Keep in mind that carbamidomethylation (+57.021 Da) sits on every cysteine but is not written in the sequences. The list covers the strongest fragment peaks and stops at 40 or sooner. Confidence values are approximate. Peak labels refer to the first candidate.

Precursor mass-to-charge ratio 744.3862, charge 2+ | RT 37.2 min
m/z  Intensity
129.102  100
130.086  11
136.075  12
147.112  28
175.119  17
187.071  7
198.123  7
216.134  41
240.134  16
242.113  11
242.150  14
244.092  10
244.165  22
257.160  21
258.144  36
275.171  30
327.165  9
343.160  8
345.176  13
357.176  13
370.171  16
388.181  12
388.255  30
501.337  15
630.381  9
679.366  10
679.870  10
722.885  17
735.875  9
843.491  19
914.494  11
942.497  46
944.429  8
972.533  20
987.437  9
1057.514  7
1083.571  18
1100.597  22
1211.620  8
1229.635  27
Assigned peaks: 147.112 = y1 +K | 275.171 = y2 +Q | 388.255 = y3 +L | 501.337 = y4 +L | 630.381 = y5 +E | 843.491 = y7 +VN | 972.533 = y8 +E | 1100.597 = y9 +Q | 1229.635 = y10 +E | 679.366 = y11^2+ +K | 388.181 = b3 +(carb)-SKE | 987.437 = b8 | 129.102 = y1-H2O | 130.086 = y1-NH3 | 257.160 = y2-H2O | 258.144 = y2-NH3 | 1083.571 = y9-NH3 | 1211.620 = y10-H2O | 242.113 = b2-NH3 | 370.171 = b3-H2O | 735.875 = p-NH3^2+ | 242.150 = internal LQ | 244.092 = internal NE | 343.160 = internal EVN | 357.176 = internal QEV | 679.870 = y11^2+ isotope
Proposed peptide: (carb)-SKEQEVNELLQK (99%)
Chemical formula: C62H106N18O24; Share of listed intensity explained: 69%; Bonds covered: 10 of 11; Neutral mass: 1486.758 Da

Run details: Derived from Homo sapiens. Experimental condition: clinical group: histologically normal; time: fetal; material: testis; extract: basic reversed-phase peptide fractionation; method: basic reversed-phase fractionation, LTQ Orbitrap Elite; fraction: 11. Digested with trypsin. The spectra were recorded with HCD fragmentation.